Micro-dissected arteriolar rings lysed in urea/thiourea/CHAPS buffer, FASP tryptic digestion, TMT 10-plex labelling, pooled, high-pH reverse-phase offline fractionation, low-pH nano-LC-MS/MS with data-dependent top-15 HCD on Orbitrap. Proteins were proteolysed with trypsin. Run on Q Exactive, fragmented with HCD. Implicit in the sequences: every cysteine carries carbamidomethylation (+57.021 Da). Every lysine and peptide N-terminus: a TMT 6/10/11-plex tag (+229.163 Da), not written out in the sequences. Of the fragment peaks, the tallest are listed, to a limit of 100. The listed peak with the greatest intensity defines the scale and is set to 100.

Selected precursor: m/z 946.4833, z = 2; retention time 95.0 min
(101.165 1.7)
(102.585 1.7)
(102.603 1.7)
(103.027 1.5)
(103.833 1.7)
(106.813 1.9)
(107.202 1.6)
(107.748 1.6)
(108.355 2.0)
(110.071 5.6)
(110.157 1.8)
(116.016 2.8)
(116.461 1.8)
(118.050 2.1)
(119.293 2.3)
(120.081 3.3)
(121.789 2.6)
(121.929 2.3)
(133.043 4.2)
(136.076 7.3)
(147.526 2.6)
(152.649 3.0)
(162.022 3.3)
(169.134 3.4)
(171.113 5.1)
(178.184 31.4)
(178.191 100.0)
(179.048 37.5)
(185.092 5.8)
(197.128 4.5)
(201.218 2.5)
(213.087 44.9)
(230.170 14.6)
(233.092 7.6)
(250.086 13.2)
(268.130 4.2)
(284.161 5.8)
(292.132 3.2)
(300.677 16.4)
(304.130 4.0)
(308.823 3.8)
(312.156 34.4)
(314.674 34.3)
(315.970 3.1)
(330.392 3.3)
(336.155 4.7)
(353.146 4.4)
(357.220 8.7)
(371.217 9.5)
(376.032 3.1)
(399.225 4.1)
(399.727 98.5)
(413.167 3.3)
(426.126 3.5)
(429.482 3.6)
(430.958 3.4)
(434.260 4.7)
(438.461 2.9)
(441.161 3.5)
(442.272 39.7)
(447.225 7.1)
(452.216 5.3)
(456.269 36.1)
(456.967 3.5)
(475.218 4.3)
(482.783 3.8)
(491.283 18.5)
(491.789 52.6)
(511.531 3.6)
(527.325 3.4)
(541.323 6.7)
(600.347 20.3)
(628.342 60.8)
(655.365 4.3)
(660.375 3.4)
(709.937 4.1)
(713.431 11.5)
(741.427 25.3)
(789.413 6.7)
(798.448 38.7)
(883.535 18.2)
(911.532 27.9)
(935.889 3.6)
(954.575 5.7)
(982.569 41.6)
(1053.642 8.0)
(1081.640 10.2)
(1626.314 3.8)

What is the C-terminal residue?
C (cysteine).

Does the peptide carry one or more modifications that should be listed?
No modifications to list.

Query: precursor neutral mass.
1890.952 Da; that is (m/z − 1.00728) times 2.

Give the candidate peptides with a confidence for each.
  GFGHIGIAVPDVYSAC [99%]

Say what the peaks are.
ion	m/z
imm H	110.071
imm F	120.081
imm C(cam)	133.043
imm Y	136.076
y1	179.048
whole tag	230.170
y2	250.086
int(VPD)	312.156
b2	434.260
int(PDVY)	475.218
b8-H2O(2+)	482.783
b3	491.283
b8(2+)	491.789
b9(2+)	541.323
a4	600.347
b4	628.342
a5	713.431
b5	741.427
b6	798.448
a7	883.535
b7	911.532
a8	954.575
b8	982.569
a9	1053.642
b9	1081.640

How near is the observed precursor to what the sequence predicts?
From the calculated m/z, 946.4823, an error of +1.0 ppm follows.

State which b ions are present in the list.
b2, b3, b4, b5, b6, b7, b8 and b9.

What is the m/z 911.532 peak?
The signal at m/z 911.532 corresponds to b7, namely the first 7 residues (GFGHIGI), charge 1+.